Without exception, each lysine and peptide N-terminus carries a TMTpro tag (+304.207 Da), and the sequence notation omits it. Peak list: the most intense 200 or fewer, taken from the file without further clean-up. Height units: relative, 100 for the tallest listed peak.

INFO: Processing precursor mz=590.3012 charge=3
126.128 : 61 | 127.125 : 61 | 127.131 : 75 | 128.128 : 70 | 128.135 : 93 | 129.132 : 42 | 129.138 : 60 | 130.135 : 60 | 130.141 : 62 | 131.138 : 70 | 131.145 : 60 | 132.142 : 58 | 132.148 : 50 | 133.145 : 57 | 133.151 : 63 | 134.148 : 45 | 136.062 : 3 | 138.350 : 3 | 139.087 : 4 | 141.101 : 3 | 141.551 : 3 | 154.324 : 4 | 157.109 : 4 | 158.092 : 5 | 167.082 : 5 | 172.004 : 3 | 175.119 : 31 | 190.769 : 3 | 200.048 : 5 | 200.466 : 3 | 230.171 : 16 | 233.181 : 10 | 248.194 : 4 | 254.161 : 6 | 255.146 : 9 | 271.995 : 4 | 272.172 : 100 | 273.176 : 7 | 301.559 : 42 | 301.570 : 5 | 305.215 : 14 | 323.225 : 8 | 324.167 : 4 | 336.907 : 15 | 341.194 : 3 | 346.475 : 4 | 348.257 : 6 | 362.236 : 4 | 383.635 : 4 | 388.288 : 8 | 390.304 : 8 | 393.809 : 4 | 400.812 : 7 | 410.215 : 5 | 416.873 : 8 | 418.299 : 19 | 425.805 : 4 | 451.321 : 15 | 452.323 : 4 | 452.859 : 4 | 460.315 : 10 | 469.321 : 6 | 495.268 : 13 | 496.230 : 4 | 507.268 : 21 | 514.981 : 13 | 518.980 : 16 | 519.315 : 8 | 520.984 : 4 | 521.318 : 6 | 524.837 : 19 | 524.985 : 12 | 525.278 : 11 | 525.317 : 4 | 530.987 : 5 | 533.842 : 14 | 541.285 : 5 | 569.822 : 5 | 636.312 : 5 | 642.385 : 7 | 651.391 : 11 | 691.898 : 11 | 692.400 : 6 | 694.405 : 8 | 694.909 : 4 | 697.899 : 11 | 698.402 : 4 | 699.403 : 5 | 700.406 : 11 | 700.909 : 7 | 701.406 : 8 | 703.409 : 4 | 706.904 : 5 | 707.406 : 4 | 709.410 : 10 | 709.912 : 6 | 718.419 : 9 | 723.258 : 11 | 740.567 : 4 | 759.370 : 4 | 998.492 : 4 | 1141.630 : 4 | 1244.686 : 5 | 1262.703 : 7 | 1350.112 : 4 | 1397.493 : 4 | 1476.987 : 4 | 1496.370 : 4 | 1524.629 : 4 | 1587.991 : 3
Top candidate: IKS(ph)EPSS(ph)PR, 0.95
PTMs: phosphorylation on S3 and phosphorylation on S7; Formula: C58[13C]14H125N15[15N]4O27P2; Monoisotopic mass: 1767.8819 Da; Backbone bonds with an ion: 4 of 8; Source protein: Zinc finger protein ZFPM2 (Zfpm2, Q8CCH7); Residues: 470-478; Taxon: Mus musculus; Order not shown by the fragments: S3-S7
What each peak is: 175.119 = y1, 272.172 = y2, 418.299 = b1, 425.805 = b2(2+), 157.109 = y1-18, 158.092 = y1-17, 254.161 = y2-18, 255.146 = y2-17, 341.194 = y3-98, 525.278 = y5-98, 460.315 = b3-98(2+), 524.837 = b4-98(2+), 390.304 = a1, 305.215 = cleaved tag, 126.128 = reporter ion, 127.125 = reporter ion, 127.131 = reporter ion, 128.128 = reporter ion, 128.135 = reporter ion, 129.132 = reporter ion, 129.138 = reporter ion, 130.135 = reporter ion, 130.141 = reporter ion, 131.138 = reporter ion, 131.145 = reporter ion, 132.142 = reporter ion, 132.148 = reporter ion, 133.145 = reporter ion, 133.151 = reporter ion, 134.148 = reporter ion, 273.176 = y2 iso1

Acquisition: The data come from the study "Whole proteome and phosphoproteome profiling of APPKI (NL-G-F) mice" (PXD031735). organism=Mus musculus. Brains lysed, digested, labeled with 16 TMT tags and pooled; basic pH RP fractionation, 95% phosphopeptide enrichment and 5% whole proteome; nano-LC 2.5 h (proteome) or 4 h (phospho) gradient on Q Exactive HF. The digesting enzyme was trypsin. Note that the data were acquired on Q Exactive HF with HCD fragmentation.